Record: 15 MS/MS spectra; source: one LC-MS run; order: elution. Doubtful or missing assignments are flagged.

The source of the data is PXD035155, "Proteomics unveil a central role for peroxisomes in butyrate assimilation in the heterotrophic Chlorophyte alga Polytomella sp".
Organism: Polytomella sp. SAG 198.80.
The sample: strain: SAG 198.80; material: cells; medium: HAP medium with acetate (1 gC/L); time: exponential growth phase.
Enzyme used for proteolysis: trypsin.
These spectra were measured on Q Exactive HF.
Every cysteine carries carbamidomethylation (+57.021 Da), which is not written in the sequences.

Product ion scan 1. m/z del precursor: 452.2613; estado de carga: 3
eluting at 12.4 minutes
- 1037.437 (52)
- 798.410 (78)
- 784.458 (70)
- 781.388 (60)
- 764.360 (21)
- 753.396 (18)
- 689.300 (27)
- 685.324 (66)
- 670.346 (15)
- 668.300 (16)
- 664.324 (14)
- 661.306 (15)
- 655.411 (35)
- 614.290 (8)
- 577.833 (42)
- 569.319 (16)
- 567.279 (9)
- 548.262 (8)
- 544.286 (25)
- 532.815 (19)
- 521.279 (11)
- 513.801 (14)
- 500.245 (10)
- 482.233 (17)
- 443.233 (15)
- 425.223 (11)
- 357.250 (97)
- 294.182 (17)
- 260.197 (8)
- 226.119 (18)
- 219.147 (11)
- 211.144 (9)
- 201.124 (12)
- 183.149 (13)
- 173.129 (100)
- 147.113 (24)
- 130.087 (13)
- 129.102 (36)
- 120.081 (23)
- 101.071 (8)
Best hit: KAKENAENLPLK (confidence 90%)
Precursor mass error: +0.3 ppm
Bond coverage: 4 of 11
Observed mass: 1353.762 Da
Assignments: y1-H2O at 129.102, y1-NH3 at 130.087, y1 at 147.113, y2 at 260.197, y3 at 357.250, y10-H2O 2+ at 569.319, b7-H2O at 753.396, y7 at 784.458

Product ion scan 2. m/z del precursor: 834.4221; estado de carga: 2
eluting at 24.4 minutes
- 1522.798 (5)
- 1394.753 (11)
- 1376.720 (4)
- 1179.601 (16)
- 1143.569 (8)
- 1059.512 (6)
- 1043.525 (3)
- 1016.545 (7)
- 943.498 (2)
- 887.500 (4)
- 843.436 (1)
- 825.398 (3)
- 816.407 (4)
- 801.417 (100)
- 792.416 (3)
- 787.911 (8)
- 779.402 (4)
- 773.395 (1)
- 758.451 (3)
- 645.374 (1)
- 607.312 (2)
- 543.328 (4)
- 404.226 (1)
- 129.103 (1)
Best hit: unidentified
Observed mass: 1666.830 Da
Seems to contain ions of: SKAEAESLYQSKYEELQITAGR [z=3] - y4 at 404.226, y7 at 758.451, b8 at 816.407, y8 at 887.500, y10 at 1179.601

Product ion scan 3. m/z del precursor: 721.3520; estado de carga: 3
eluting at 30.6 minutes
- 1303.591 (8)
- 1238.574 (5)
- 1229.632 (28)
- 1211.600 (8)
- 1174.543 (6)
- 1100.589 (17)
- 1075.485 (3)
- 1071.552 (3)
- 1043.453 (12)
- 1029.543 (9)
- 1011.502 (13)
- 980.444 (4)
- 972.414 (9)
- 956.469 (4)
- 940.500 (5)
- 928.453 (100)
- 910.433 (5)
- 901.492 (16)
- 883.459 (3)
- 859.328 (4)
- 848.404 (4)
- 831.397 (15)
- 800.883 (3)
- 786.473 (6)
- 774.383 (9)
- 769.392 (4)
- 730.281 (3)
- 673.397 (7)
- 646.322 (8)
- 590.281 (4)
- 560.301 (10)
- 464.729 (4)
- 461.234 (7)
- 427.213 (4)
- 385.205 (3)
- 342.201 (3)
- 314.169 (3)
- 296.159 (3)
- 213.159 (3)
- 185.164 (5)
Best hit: ELAALPTVEYM(ox)PGGAGQNTAR (confidence 90%)
Precursor mass error: -6.1 ppm
Bond coverage: 7 of 20
Observed mass: 2161.034 Da
Assignments: b3-H2O at 296.159, b3 at 314.169, b4 at 385.205, int PTVE at 427.213, y10 2+ at 464.729, int PTVEY at 590.281, y6 at 646.322, y8 at 774.383, y9 at 831.397, y10-H2O at 910.433, y10 at 928.453, y11 at 1075.485, y13-CH4SO at 1303.591

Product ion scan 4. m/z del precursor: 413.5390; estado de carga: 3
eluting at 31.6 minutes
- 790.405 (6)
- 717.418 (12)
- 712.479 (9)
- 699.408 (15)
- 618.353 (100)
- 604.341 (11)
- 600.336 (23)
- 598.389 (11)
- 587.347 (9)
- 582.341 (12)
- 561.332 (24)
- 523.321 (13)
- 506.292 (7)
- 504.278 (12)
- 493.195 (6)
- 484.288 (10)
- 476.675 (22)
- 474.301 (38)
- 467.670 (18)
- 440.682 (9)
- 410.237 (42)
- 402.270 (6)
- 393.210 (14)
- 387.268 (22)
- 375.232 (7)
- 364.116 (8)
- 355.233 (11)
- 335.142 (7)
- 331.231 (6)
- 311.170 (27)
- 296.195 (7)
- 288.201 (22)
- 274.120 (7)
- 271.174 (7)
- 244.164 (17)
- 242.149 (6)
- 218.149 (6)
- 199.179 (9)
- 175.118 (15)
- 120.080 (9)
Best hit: SLTM(ox)DAMAALAK (confidence 90%)
Precursor mass error: -7.6 ppm
Bond coverage: 5 of 11
Observed mass: 1237.595 Da
Assignments: y2 at 218.149, y3 at 331.231, y4 at 402.270, y6 at 604.341, y8 at 790.405
Apparently also in the isolation window: NPVVIVGSSVLR [z=3] - y1 at 175.118, y2 at 288.201, b3 at 311.170, y3 at 387.268, b4 at 410.237, y4 at 474.301, b5 at 523.321, y5 at 561.332, y6 at 618.353, y7 at 717.418

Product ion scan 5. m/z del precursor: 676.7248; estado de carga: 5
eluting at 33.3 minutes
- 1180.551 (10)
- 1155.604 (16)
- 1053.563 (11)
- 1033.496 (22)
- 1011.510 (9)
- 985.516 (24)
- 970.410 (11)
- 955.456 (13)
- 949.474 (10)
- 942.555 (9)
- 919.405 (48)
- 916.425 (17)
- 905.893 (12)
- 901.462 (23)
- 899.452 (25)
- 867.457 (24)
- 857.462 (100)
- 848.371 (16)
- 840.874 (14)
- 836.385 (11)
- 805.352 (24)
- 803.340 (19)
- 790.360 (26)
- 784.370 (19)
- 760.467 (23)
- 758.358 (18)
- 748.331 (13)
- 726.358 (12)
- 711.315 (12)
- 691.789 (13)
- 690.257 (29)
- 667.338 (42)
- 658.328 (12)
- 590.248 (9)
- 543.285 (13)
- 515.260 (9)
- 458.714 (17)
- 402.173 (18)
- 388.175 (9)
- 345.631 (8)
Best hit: ANHDDHLIIVGDAAGHIDPLTGEGIHTAM(ox)MGGK (confidence 30%); ANHDDHLIIVGDAAGHIDPLTGEGIHTAMM(ox)GGK (confidence 30%)
Observed mass: 3378.588 Da
Assignments, taking the likeliest candidate: b6 2+ at 345.631, b7 2+ at 402.173, b8 2+ at 458.714, b9 2+ at 515.260, b6 at 690.257, y7 at 711.315, y15 2+ at 758.358, y24 3+ at 784.370, b7 at 803.340, y8 at 848.371, b8 at 916.425

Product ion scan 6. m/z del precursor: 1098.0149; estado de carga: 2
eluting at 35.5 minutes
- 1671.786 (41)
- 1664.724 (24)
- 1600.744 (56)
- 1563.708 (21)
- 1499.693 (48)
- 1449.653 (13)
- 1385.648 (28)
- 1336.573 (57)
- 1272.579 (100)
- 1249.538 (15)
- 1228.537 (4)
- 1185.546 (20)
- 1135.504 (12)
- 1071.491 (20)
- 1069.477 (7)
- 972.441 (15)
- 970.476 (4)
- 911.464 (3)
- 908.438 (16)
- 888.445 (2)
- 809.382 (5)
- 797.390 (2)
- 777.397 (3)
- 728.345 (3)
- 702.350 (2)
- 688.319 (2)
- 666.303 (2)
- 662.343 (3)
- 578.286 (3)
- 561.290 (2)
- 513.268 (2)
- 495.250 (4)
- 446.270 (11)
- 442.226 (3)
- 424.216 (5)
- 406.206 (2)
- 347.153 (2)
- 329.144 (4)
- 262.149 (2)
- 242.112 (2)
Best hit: STASLATNISNYYM(ox)TDAISR (confidence 99%)
Precursor mass error: -2.7 ppm
Bond coverage: 12 of 19
Observed mass: 2194.015 Da
Assignments: b3-H2O at 242.112, y2 at 262.149, b4-H2O at 329.144, b4 at 347.153, b5-H2O at 442.226, y4 at 446.270, b6-H2O at 513.268, y5 at 561.290, y6 at 662.343, b8-H2O at 728.345, y7 at 809.382, y8-CH4SO at 908.438, y8 at 972.441, y9 at 1135.504, y10-CH4SO at 1185.546, y10 at 1249.538, y11-CH4SO at 1272.579, y11 at 1336.573, y12 at 1449.653, y13 at 1563.708, y14-CH4SO at 1600.744, y15-CH4SO at 1671.786

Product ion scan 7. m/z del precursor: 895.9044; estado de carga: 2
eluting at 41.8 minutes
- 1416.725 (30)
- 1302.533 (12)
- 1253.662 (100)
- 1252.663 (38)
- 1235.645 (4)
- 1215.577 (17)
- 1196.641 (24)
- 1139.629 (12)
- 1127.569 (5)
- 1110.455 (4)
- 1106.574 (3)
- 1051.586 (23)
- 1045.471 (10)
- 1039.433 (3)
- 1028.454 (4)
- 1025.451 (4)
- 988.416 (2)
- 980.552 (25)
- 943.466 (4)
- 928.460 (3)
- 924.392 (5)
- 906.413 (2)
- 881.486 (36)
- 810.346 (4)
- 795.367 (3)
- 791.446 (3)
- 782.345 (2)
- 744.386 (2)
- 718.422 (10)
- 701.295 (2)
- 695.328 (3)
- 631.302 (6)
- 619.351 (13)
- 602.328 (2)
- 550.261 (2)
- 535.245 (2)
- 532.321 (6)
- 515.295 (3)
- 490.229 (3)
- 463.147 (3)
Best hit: AM(ox)EDIGLGDEISYFSK (confidence 90%)
Precursor mass error: -7.7 ppm
Bond coverage: 5 of 15
Observed mass: 1789.794 Da
Assignments: b4 at 463.147, y5 at 631.302, y6 at 744.386, y9-NH3 at 1028.454, y9 at 1045.471, y11 at 1215.577

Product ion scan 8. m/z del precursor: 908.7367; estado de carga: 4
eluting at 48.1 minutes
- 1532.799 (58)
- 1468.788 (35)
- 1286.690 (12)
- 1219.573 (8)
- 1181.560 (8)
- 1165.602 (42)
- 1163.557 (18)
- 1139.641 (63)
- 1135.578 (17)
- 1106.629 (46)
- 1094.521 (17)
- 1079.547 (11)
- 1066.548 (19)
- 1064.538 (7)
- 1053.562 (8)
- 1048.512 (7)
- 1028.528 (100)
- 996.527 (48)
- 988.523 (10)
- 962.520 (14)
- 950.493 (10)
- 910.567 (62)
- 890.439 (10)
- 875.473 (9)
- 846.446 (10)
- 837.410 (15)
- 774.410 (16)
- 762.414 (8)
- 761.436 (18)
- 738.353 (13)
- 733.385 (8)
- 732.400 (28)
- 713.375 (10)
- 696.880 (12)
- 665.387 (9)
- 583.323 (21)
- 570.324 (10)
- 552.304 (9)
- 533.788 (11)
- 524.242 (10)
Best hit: SKIPEHVFQVINALPTSTHPMTQLSIGVM(ox)ALQK (confidence 90%)
Precursor mass error: -2.4 ppm
Bond coverage: 8 of 32
Observed mass: 3630.918 Da
Assignments: int PTSTH at 524.242, b9 2+ at 533.788, b10 2+ at 583.323, b12 2+ at 696.880, b13 2+ at 732.400, int PEHVFQ at 738.353, y7 at 762.414, b7-NH3 at 774.410, y9 at 962.520, y19-CH4SO 2+ at 996.527, y19 2+ at 1028.528, b9 at 1066.548, y12-H2O at 1286.690, y14 at 1532.799

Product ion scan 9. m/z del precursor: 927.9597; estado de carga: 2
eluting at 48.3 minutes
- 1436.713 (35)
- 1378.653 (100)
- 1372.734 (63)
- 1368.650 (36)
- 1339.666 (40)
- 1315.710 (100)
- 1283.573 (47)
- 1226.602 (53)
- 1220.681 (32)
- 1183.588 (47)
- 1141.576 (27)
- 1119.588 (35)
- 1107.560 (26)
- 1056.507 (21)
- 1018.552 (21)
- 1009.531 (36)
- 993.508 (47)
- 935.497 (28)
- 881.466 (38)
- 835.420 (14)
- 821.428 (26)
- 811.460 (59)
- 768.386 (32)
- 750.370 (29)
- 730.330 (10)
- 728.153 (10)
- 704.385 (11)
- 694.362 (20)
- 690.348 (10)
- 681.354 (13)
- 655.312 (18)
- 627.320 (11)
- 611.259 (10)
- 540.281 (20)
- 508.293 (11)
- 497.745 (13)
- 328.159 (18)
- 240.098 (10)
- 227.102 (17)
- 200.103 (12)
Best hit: GM(ox)LTGPVTM(ox)LQWSFVR (confidence 90%)
Precursor mass error: -6.4 ppm
Bond coverage: 6 of 15
Observed mass: 1853.905 Da
Assignments: y4 at 508.293, y11-H2O 2+ at 681.354, y11 2+ at 690.348, y5 at 694.362, y7 at 935.497, y9-CH4SO at 1119.588, y9 at 1183.588, y11-CH4SO at 1315.710, y12 at 1436.713

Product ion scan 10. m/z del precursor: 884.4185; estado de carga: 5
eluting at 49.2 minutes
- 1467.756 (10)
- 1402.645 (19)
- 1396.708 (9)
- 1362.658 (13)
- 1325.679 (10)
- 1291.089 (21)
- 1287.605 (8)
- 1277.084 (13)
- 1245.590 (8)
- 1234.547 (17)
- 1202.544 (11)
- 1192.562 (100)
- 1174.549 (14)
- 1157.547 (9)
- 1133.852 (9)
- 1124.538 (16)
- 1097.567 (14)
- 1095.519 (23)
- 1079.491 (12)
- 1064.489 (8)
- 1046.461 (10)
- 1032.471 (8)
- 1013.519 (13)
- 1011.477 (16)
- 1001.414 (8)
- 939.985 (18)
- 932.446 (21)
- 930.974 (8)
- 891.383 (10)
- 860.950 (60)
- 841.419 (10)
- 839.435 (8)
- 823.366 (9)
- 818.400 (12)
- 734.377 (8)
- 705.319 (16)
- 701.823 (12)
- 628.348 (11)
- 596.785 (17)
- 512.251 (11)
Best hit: QIFGTVPNVGVFDTAYHQTM(ox)PAHAFM(ox)YGLPYNLYEEHK (confidence 60%)
Observed mass: 4417.056 Da
Assignments: y9 2+ at 596.785, b6-H2O at 628.348, y5 at 705.319, y6 at 818.400, b8-H2O at 839.435, y7 at 932.446, y8 at 1095.519, y9-H2O at 1174.549, y9 at 1192.562, y11 at 1362.658

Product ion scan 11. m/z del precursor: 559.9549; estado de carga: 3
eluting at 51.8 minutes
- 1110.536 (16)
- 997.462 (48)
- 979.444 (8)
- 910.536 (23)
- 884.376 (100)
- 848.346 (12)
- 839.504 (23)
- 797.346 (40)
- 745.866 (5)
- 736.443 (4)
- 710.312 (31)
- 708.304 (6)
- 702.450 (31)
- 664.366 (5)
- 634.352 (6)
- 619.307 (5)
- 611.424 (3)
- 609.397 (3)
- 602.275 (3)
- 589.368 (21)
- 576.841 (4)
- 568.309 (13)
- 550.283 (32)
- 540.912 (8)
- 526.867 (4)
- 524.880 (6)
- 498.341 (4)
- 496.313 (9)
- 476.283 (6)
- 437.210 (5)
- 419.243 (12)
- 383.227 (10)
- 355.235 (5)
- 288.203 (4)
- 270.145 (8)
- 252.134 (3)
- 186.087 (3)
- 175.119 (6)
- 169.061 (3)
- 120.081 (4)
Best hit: ANPTALLLSSCMMLR (confidence 99%)
Precursor mass error: +1.0 ppm
Bond coverage: 10 of 14
Observed mass: 1676.843 Da
Assignments: b2-NH3 at 169.061, y1 at 175.119, b2 at 186.087, int PTA-H2O at 252.134, int PTA at 270.145, y2 at 288.203, int PTAL at 383.227, y3 at 419.243, b5-H2O at 437.210, int PTALL at 496.313, y4 at 550.283, b6 at 568.309, int PTALLL at 609.397, b7-NH3 at 664.366, y5 at 710.312, y6 at 797.346, y7 at 884.376, y8-H2O at 979.444, y8 at 997.462, y9 at 1110.536

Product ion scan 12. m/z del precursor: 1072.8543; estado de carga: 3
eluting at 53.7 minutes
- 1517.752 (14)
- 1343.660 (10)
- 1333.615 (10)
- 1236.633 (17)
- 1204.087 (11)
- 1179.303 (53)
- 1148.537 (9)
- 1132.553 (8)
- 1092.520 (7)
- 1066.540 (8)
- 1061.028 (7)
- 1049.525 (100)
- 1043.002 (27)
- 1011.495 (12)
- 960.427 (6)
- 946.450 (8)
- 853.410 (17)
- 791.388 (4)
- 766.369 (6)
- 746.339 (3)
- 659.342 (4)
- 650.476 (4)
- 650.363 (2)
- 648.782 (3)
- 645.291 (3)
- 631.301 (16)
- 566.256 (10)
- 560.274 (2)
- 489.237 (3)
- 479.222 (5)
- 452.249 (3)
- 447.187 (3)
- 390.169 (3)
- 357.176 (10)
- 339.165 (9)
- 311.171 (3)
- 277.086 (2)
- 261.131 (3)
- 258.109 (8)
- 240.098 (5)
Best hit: none found
Observed mass: 3215.541 Da

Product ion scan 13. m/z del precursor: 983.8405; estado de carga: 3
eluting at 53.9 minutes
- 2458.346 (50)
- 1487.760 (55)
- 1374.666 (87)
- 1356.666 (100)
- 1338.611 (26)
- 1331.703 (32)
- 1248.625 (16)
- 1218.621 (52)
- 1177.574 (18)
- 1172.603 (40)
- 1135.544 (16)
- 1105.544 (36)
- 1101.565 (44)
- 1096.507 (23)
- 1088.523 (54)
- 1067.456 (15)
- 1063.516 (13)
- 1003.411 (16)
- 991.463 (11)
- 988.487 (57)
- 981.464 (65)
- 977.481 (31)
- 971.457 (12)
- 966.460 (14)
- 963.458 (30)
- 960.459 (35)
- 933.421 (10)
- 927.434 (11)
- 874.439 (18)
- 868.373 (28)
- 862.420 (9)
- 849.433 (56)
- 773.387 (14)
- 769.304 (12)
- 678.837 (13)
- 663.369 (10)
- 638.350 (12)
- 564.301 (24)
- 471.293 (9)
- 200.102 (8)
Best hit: IVSEM(ox)YEIPVAAGEILIQQGEVSSAATK (confidence 90%)
Precursor mass error: -1.9 ppm
Bond coverage: 11 of 27
Observed mass: 2948.500 Da
Assignments: int AAG at 200.102, y6 at 564.301, y7 at 663.369, y9 at 849.433, b7 at 868.373, y10-NH3 at 960.459, b8-H2O at 963.458, y10 at 977.481, b8 at 981.464, y11-NH3 at 1088.523, y11 at 1105.544, b10 at 1177.574, y12 at 1218.621, b11 at 1248.625, y13 at 1331.703

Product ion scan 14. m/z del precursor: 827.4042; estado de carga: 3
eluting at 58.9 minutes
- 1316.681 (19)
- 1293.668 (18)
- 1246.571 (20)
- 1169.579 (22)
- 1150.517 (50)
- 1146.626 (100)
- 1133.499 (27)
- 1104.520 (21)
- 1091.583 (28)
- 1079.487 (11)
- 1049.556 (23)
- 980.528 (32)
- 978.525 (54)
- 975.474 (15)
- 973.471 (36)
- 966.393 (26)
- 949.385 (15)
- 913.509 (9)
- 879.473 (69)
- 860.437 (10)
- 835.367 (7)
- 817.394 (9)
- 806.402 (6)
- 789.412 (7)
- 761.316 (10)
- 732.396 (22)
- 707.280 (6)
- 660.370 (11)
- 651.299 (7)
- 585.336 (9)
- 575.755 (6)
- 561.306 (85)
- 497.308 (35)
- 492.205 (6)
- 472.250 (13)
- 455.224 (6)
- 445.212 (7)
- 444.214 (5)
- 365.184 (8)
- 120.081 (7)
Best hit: FGDTAANTGMLALLEDAEVPVM(ox)AK (confidence 90%)
Precursor mass error: -2.7 ppm
Bond coverage: 11 of 23
Observed mass: 2479.191 Da
Assignments: immonium F at 120.081, y3 at 365.184, b5 at 492.205, y5-CH4SO at 497.308, y5 at 561.306, y6 at 660.370, b8-NH3 at 761.316, y7 at 789.412, b9 at 835.367, b10-NH3 at 949.385, b10 at 966.393, y9 at 975.474, b11 at 1079.487, y10 at 1104.520, b12-NH3 at 1133.499, b12 at 1150.517, b13-NH3 at 1246.571

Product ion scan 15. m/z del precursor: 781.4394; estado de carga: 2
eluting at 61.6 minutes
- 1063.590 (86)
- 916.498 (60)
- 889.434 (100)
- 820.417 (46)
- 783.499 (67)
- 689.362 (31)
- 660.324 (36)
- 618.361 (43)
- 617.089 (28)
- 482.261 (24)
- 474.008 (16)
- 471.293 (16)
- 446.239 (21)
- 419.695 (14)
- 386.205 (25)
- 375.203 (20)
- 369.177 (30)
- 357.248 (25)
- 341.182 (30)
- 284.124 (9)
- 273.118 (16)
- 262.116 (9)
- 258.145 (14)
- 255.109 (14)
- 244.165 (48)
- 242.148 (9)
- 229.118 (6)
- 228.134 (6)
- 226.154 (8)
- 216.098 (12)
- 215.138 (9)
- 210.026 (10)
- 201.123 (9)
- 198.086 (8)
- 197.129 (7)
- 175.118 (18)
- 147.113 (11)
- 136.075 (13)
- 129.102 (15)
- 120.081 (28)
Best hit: GSLQLFQSASVSIPK (confidence 90%)
Precursor mass error: +8.4 ppm
Bond coverage: 7 of 14
Observed mass: 1560.864 Da
Assignments: immonium F at 120.081, y1-H2O at 129.102, y1 at 147.113, y2-H2O at 226.154, y2 at 244.165, b3 at 258.145, y3 at 357.248, b4-NH3 at 369.177, b4 at 386.205, b5-NH3 at 482.261, y9 at 916.498, y10 at 1063.590